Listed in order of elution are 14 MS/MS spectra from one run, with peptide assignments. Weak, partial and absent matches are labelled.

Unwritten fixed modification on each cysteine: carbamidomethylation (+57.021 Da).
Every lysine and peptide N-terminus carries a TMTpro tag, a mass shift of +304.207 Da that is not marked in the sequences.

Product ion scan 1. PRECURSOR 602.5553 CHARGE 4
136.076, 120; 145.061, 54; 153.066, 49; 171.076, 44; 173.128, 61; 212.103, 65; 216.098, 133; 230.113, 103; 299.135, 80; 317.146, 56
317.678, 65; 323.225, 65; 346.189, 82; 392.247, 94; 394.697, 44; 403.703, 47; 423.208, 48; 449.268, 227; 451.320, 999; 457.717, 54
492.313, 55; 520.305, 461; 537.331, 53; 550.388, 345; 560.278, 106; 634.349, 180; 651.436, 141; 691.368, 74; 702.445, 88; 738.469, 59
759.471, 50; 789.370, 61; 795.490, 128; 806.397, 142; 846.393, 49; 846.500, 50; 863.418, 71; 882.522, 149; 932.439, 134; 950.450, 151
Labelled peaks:
145.061	int(GS)
212.103	int(QT-H2O)
216.098	int(SQ)
230.113	int(QT)
299.135	int(SQT-H2O)
317.146	int(SQT)
392.247	b1+
449.268	b2+
451.320	y1+
492.313	a3+
520.305	b3+
550.388	y2+
634.349	b4+
651.436	y3+
691.368	b5+
738.469	y4+
789.370	b6-NH3+
795.490	y5+
806.397	b6+
846.393	b7-NH3+
863.418	b7+
882.522	y6+
932.439	b8-H2O+
950.450	b8+
Call: SGANGDGSMSQTQSGSTVK
Estimated confidence: almost certain
PTMs: only the fixed ones | Mass error: -0.9 ppm | Organism: Achromobacter lyticus | Observed mass: 2406.192 Da | Peptide ends: one end was not made by the enzyme

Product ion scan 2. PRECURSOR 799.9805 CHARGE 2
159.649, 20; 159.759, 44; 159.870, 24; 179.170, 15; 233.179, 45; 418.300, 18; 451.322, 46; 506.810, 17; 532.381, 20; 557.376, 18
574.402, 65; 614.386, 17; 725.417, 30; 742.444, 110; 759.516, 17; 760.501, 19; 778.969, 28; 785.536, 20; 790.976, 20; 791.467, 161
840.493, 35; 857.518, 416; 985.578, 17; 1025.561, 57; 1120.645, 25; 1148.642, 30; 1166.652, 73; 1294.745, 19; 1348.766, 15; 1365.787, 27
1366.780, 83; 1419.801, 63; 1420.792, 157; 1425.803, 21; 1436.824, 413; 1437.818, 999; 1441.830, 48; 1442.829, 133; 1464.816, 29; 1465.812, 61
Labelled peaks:
418.300	b1+
451.322	y1+
557.376	b2-NH3+
574.402	b2+
614.386	y2+
725.417	y3-NH3+
742.444	y3+
790.976	precursor-H2O++
791.467	precursor-NH3++
840.493	b5-NH3+
857.518	b5+
985.578	b6+
1025.561	y6+
1120.645	a7+
1148.642	b7+
Call: IRPADQYK
Estimated confidence: almost certain
PTMs: only the fixed ones | Mass error: +1.7 ppm | Organism: Mus musculus | Observed mass: 1597.946 Da | Peptide ends: one end was not made by the enzyme

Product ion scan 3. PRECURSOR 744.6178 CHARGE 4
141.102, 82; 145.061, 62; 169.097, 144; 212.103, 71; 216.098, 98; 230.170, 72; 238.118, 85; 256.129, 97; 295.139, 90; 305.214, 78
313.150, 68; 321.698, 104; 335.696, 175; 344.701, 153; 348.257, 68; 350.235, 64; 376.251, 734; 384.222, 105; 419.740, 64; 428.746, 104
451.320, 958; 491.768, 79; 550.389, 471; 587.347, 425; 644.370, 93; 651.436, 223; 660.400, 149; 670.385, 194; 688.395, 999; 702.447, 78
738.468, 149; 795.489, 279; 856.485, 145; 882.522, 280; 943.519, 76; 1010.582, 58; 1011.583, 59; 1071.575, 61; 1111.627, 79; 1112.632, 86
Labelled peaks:
141.102	int(PA-CO)
145.061	int(SG)
169.097	int(PA)
212.103	int(PN)
216.098	int(NT)
238.118	int(PAS-H2O)
256.129	int(PAS)
295.139	int(PNT-H2O)
305.214	intact tag
313.150	int(PNT)
348.257	a1+
376.251	b1+
451.320	y1+
550.389	y2+
587.347	b3+
651.436	y3+
660.400	a4+
670.385	b4-H2O+
688.395	b4+
738.468	y4+
795.489	y5+
856.485	b6+
882.522	y6+
943.519	b7+
1010.582	y7+
1011.583	y7+ M+1
1071.575	b9+
1111.627	y8+
1112.632	y8+ M+1
Call: APNTPASGAN[+0.9840]GDGSM[+15.9949]SQTQSGSTVK
Estimated confidence: highly likely
Also possible: APNTPASGANGDGSM[+15.9949]SQ[+0.9840]TQSGSTVK [less likely]
Same sequence; the site is what is uncertain.
PTMs: deamidation on N10 and oxidation on M15 | Mass error: -0.5 ppm | Organism: Achromobacter lyticus | Observed mass: 2974.442 Da

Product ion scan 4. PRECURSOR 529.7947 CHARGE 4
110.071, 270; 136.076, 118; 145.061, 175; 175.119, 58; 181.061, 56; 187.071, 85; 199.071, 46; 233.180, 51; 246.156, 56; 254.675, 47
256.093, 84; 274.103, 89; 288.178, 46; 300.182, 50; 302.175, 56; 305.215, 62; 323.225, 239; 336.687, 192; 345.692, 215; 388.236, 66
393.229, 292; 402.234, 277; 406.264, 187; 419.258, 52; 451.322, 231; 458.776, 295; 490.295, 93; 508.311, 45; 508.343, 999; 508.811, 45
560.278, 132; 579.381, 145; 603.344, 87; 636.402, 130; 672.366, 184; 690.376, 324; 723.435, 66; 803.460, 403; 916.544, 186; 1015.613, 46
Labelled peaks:
254.675	y2++
256.093	int(SGE-H2O)
274.103	int(SGE)
305.215	intact tag
451.322	y1+
508.343	y2+
579.381	y3+
636.402	y4+
723.435	y5+
Call: RDQAVMISGESGAGK isolated at M+2
Estimated confidence: highly likely
PTMs: only the fixed ones | Organism: Mus musculus | Observed mass: 2115.150 Da (M+2 peak)

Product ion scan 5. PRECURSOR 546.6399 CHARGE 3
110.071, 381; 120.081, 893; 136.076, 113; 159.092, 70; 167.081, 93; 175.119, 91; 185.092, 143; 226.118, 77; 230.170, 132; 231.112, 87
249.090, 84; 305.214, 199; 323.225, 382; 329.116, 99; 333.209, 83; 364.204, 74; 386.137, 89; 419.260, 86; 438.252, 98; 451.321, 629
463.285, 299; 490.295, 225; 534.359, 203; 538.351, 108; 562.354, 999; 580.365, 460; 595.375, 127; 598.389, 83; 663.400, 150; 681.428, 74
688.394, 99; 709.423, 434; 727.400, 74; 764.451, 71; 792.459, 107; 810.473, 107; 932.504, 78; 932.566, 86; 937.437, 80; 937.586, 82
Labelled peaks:
120.081	immonium F
249.090	int(TM[+15.9949])
305.214	intact tag
364.204	y3++
451.321	y1+
463.285	b2+
534.359	a3+
562.354	b3+
580.365	y2+
663.400	y3-CH4SO+
681.428	a4+
709.423	b4+
727.400	y3+
764.451	y4-CH4SO+
792.459	b5-H2O+
810.473	b5+
Call: TGVFTTM[+15.9949]EK
Estimated confidence: almost certain
PTMs: oxidation on M7 | Mass error: -0.8 ppm | Observed mass: 1636.898 Da | Peptide ends: one end was not made by the enzyme

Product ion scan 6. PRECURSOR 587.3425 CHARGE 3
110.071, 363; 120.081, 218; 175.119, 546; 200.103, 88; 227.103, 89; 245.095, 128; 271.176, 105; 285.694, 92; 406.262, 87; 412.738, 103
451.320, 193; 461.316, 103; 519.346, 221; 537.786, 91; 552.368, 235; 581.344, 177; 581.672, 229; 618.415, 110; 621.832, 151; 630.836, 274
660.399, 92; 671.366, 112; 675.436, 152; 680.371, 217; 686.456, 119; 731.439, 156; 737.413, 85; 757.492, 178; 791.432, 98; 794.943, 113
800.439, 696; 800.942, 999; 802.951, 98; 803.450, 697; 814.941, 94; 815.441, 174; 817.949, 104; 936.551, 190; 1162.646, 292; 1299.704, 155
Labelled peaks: none
Call: no peptide assigned
Observed mass: 1759.006 Da

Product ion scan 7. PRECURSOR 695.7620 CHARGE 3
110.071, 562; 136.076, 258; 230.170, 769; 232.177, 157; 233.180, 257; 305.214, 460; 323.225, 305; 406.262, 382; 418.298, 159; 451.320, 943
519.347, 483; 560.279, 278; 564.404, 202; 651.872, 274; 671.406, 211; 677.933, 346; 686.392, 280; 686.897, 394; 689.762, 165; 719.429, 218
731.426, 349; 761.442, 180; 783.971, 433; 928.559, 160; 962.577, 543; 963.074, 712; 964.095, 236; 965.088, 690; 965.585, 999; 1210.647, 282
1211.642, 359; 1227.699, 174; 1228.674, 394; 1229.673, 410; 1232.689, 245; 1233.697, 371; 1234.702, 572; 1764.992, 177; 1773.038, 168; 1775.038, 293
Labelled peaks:
305.214	intact tag
406.262	b1+
451.320	y1+
519.347	b2+
564.404	y2+
677.933	y6++
689.762	precursor-H2O+++
731.426	b4+
761.442	b8++
783.971	y8++
Call: TLPDTEKQIK
Estimated confidence: almost certain
PTMs: only the fixed ones | Mass error: -1.0 ppm | Organism: Bos taurus | Observed mass: 2084.264 Da | Peptide ends: one end was not made by the enzyme

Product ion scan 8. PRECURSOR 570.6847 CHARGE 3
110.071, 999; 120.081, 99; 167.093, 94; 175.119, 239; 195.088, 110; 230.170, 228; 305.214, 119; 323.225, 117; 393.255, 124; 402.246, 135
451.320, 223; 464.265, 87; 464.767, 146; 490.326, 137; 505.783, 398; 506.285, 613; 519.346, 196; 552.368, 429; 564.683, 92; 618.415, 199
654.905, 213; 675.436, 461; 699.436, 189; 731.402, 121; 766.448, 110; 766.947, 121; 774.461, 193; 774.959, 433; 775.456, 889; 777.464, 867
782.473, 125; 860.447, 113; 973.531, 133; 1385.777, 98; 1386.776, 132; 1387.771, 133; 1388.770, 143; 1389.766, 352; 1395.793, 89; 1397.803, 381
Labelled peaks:
175.119	y1+
305.214	intact tag
402.246	y3+
490.326	b3++
564.683	precursor-H2O+++
654.905	b6++
731.402	y6+
860.447	y7+
973.531	y8+
Call: KIEISELNR
Estimated confidence: highly likely
PTMs: only the fixed ones | Mass error: -0.6 ppm | Observed mass: 1709.032 Da | Peptide ends: one end was not made by the enzyme

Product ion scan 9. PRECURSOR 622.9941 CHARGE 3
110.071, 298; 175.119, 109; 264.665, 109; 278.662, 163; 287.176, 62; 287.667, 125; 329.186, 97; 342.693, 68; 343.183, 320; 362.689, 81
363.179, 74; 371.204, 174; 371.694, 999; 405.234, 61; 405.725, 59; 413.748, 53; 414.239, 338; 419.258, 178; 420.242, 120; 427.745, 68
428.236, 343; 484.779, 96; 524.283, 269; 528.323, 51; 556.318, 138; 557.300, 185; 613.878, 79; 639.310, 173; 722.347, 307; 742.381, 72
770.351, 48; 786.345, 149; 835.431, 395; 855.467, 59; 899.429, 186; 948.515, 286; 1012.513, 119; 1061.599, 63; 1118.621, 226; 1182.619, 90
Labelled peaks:
110.071	immonium H
175.119	y1+
278.662	b2++
343.183	b3++
362.689	b4-H2O++
363.179	b4-NH3++
371.694	b4++
419.258	b1+
428.236	b5++
484.779	b6++
524.283	y4+
528.323	a2+
556.318	b2+
639.310	y5+
722.347	y6-CH4SO+
742.381	b4+
786.345	y6+
835.431	y7-CH4SO+
855.467	b5+
899.429	y7+
948.515	y8-CH4SO+
1012.513	y8+
1061.599	y9-CH4SO+
1118.621	y10-CH4SO+
1182.619	y10+
Call: NHQ[+0.9840]GLLLM[+15.9949]DTTFR
Estimated confidence: more likely than not
Also possible: N[+0.9840]HQGLLLM[+15.9949]DTTFR [less likely]
Same sequence; the site is what is uncertain.
Observed mass: 1865.960 Da

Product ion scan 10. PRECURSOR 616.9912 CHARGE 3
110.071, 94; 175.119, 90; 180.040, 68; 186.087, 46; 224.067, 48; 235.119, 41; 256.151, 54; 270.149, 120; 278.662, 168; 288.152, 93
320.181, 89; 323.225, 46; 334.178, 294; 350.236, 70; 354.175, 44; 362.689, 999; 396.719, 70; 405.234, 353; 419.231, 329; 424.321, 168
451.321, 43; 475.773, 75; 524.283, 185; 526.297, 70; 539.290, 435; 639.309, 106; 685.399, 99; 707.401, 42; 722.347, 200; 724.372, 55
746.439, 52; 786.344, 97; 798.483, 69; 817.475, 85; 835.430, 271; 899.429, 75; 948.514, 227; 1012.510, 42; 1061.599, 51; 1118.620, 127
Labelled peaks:
110.071	immonium H
175.119	y1+
186.087	int(QG)
270.149	b2++
334.178	b3++
354.175	b4-NH3++
362.689	b4++
419.231	b5++
475.773	b6++
524.283	y4+
539.290	b2+
639.309	y5+
722.347	y6-CH4SO+
724.372	b4+
786.344	y6+
835.430	y7-CH4SO+
899.429	y7+
948.514	y8-CH4SO+
1012.510	y8+
1061.599	y9-CH4SO+
1118.620	y10-CH4SO+
Call: N[-17.0265]HQGLLLM[+15.9949]DTTFR
Estimated confidence: more likely than not
Observed mass: 1847.952 Da

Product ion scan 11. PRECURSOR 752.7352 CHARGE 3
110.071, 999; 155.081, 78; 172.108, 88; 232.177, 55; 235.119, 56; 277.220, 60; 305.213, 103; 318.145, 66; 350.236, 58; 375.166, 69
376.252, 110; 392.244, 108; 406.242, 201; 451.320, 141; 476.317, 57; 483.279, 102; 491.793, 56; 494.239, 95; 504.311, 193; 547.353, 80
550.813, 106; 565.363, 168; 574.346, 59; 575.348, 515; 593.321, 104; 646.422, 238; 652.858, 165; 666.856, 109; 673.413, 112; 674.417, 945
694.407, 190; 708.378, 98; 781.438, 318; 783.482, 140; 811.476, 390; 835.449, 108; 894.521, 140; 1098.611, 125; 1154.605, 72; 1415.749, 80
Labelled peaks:
110.071	immonium H
155.081	int(PG)
235.119	int(HP)
305.213	intact tag
318.145	int(PGY)
375.166	int(PGYG)
376.252	b1+
451.320	y1+
476.317	a2+
504.311	b2+
547.353	a3+
565.363	y2+
575.348	b3+
694.407	y3+
708.378	y10++
781.438	y4+
894.521	y5+
1098.611	y7+
1415.749	y10+
Call: AQAEHPGYGFLSENK
Estimated confidence: more likely than not
Observed mass: 2255.184 Da

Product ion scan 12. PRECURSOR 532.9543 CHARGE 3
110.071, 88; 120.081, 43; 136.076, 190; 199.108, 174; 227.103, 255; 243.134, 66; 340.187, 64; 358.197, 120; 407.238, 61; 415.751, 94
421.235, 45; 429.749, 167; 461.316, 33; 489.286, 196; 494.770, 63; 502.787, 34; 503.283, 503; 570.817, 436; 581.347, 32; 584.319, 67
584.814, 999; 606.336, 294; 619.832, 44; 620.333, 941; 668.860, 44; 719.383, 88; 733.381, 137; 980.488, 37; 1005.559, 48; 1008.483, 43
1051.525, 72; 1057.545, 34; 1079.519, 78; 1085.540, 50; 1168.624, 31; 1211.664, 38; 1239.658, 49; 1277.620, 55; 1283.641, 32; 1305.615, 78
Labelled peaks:
110.071	immonium H
120.081	immonium F
136.076	immonium Y
199.108	int(PE-CO)
227.103	int(PE)
243.134	y2-H2O+
340.187	y3-H2O+
358.197	y3+
421.235	b4-NH3++
429.749	b4++
461.316	b1+
494.770	b5-NH3++
503.283	b5++
581.347	b2-NH3+
584.814	b6++
620.333	b7++
668.860	b8++
733.381	b9++
1005.559	b5+
1168.624	b6+
1211.664	a7+
1239.658	b7+
Call: RHPYFYAPEL
Estimated confidence: almost certain
PTMs: only the fixed ones | Mass error: -0.6 ppm | Observed mass: 1595.841 Da | Peptide ends: one end was not made by the enzyme

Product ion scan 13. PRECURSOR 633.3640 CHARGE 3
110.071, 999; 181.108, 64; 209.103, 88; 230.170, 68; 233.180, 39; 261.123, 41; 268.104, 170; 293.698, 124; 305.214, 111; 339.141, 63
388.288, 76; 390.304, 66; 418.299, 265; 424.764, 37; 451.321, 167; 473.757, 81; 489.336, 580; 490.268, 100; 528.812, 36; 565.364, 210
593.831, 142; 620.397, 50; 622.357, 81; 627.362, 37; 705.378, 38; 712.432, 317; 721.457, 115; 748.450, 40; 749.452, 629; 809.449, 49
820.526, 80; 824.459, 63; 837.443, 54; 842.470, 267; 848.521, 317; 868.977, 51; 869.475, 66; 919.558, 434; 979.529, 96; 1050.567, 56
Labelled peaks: none
Call: not identified
Observed mass: 1897.070 Da

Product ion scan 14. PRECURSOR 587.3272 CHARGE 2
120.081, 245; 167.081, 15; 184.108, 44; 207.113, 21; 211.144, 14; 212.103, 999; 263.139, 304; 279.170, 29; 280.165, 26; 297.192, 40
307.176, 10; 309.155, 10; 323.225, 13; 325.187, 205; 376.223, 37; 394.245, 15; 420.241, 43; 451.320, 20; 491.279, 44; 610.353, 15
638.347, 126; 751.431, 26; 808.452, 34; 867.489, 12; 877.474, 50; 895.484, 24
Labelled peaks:
120.081	immonium F
279.170	y2+
420.241	b1+
491.279	b2+
610.353	a3+
638.347	b3+
751.431	b4+
808.452	b5+
867.489	a6+
877.474	b6-H2O+
895.484	b6+
Call: DAFLGSFL
Estimated confidence: almost certain
PTMs: only the fixed ones | Mass error: -0.3 ppm | Organism: Bos taurus | Observed mass: 1172.640 Da | Peptide ends: one end was not made by the enzyme

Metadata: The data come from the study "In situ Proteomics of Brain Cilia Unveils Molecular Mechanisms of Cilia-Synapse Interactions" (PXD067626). organism=Mus musculus. Conditions of this sample: extract: streptavidin-enriched biotinylated proteins; fraction: fraction 6. Proteins were cut into peptides with trypsin. Ion dissociation was performed by HCD.